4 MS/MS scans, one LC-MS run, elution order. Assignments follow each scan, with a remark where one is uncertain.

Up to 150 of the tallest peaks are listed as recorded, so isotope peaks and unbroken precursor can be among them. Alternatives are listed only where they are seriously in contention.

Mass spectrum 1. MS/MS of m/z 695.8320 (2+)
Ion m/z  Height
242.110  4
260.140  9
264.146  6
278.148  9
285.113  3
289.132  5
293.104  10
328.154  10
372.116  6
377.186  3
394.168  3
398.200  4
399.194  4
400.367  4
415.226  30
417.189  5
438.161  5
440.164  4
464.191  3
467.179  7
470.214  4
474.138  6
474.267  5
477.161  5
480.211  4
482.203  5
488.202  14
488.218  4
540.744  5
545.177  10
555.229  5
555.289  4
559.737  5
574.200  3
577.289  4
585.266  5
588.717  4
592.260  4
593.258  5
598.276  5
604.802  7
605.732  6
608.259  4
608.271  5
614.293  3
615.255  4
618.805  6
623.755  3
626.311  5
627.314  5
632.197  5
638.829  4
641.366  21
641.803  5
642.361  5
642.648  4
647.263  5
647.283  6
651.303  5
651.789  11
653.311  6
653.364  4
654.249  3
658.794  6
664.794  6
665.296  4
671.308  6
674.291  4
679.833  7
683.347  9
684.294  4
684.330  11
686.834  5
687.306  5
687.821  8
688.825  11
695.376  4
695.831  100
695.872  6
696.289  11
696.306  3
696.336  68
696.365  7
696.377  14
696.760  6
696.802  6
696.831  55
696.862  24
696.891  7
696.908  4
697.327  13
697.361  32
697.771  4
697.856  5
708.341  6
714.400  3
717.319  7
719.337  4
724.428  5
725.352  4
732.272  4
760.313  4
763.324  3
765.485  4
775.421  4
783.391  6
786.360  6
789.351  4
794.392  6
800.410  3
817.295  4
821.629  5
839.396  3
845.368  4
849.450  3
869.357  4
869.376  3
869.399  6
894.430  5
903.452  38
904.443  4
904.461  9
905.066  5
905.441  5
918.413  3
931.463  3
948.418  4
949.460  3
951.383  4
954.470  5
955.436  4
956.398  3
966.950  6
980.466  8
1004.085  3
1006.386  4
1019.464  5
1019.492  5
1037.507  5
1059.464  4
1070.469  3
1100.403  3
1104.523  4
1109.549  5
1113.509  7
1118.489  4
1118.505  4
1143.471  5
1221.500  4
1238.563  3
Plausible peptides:
* KFN(-17.03)DPVVQSDMK	55%
Assignments: 695.831 p²⁺, 903.452 y8, 684.330 b6, 278.148 y2, 904.461 y8 M+1, 260.140 y2-H2O, 980.466 b9-H2O, 1113.509 b10, 783.391 b7, 894.430 b8-NH3, 686.834 p-H2O²⁺, 608.271 y5, 585.266 b5, 480.211 y4, 488.218 b4

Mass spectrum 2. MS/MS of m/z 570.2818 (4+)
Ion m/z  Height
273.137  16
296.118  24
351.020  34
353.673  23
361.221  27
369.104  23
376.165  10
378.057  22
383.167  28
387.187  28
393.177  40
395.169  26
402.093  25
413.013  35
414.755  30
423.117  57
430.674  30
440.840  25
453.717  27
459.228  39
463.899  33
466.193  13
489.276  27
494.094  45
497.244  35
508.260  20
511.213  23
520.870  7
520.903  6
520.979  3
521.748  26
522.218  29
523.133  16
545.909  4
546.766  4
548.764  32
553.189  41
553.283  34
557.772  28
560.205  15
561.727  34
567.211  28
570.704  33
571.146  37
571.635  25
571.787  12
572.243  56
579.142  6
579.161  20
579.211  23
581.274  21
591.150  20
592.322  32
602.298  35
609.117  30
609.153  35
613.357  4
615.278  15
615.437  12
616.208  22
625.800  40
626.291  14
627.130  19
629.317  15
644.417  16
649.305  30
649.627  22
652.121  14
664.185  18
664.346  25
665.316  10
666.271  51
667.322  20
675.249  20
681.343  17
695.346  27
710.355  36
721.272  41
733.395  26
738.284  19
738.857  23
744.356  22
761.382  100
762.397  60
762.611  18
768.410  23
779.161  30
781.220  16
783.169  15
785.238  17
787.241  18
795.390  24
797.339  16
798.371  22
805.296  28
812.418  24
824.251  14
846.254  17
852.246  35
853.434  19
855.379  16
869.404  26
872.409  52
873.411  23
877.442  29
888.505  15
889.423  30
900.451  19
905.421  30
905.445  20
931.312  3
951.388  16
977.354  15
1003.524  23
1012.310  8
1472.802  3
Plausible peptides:
* PASSTHPNLHAYLQGNTQVSR	40%
Assignments: 761.382 y7, 872.409 y8-NH3, 463.899 b13³⁺, 548.764 b11-NH3²⁺, 695.346 b13²⁺, 489.276 y4, 361.221 y3, 521.748 b10²⁺, 873.411 y8-NH3 M+1, 744.356 y7-NH3, 581.274 b6, 905.445 b9

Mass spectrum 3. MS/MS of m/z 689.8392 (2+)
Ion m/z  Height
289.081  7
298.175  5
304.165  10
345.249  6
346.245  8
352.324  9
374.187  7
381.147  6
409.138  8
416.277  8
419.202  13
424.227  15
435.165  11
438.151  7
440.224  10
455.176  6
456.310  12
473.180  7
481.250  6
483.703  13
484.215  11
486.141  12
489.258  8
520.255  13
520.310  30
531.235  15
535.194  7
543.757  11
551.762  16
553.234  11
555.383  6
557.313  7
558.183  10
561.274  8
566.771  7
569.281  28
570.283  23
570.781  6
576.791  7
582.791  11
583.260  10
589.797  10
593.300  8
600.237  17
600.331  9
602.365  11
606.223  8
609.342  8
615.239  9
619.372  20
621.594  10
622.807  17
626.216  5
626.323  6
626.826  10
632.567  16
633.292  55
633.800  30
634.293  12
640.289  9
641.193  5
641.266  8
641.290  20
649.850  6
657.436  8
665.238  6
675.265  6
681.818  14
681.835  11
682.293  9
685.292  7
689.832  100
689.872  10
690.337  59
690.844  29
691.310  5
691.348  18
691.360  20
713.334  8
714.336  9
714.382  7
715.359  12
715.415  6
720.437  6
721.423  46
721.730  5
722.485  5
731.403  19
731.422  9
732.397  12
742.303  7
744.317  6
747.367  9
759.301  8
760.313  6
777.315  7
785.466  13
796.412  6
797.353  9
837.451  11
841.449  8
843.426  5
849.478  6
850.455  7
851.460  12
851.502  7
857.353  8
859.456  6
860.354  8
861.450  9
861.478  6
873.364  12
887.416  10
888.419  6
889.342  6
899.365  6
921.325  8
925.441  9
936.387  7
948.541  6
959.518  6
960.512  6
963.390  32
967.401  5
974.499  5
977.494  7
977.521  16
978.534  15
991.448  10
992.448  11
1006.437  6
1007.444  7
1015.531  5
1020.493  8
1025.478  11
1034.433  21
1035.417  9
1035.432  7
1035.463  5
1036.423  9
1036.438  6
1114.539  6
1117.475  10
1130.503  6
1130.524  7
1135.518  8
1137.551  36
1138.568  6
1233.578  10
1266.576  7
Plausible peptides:
* LYT(-18.01)C(+57.02)QEWAVVK	70%
* LYTC(+57.02)QE(-18.01)WAVVK	10%
Assignments under the best match: 689.832 p²⁺, 690.337 p²⁺ M+1, 633.292 y10²⁺, 963.390 b7, 690.844 p²⁺ M+2, 1034.433 b8, 731.403 y6, 691.348 p²⁺ M+3, 551.762 y9²⁺, 602.365 y5, 416.277 y4, 759.301 b6-H2O, 841.449 y7-H2O, 714.382 y6-NH3, 1035.432 b8 M+1, 1007.444 a8 M+1, 777.315 b6, 1036.438 b8 M+2, 1006.437 a8, 859.456 y7, 345.249 y3

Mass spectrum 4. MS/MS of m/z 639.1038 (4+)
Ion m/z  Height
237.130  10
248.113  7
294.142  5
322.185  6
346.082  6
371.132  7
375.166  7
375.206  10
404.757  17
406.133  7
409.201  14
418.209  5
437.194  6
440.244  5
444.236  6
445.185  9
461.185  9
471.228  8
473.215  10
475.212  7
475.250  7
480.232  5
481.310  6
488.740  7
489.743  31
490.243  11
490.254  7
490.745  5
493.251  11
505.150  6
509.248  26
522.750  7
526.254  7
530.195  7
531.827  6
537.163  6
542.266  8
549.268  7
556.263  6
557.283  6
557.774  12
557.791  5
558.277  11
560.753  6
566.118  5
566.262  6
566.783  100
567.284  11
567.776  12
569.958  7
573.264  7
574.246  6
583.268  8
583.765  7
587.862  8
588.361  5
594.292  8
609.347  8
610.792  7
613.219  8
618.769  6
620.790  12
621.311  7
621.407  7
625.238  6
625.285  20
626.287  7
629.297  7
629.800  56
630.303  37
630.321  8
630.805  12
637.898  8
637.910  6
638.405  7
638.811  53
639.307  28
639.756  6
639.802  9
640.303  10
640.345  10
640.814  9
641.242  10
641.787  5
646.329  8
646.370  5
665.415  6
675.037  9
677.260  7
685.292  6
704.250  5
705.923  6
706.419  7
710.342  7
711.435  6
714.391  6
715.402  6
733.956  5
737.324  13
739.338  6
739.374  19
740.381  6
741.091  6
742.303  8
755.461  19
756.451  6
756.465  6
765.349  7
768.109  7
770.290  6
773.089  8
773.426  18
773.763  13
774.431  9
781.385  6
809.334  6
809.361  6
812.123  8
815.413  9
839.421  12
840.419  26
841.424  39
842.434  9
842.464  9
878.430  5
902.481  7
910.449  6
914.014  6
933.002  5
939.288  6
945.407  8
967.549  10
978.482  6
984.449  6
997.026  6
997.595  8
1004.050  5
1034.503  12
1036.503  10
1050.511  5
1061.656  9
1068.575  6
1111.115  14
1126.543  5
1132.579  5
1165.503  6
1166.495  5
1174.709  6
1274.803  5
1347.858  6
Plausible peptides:
* HVPTLQVLRPGLVVVHAEDGTTSK	35%
Assignments: 755.461 b14²⁺, 773.426 y22³⁺ M+1, 773.763 y22³⁺ M+2, 737.324 y7, 493.251 y5, 237.130 b2, 473.215 y9²⁺, 773.089 y22³⁺, 945.407 y9, 475.250 y5-H2O, 706.419 b13²⁺ M+1, 522.750 y10²⁺, 705.923 b13²⁺, 1126.543 y11-NH3

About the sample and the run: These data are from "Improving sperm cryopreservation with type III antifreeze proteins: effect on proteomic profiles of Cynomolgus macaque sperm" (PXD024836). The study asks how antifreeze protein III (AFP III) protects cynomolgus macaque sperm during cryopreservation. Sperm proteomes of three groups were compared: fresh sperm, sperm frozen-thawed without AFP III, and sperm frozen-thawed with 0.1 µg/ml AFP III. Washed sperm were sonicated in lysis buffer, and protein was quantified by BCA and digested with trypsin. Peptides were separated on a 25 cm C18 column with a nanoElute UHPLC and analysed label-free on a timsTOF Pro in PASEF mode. Sample conditions: organism: Macaca fascicularis; material: sperm. The peptides come from proteins digested with trypsin. Acquired on timsTOF Pro.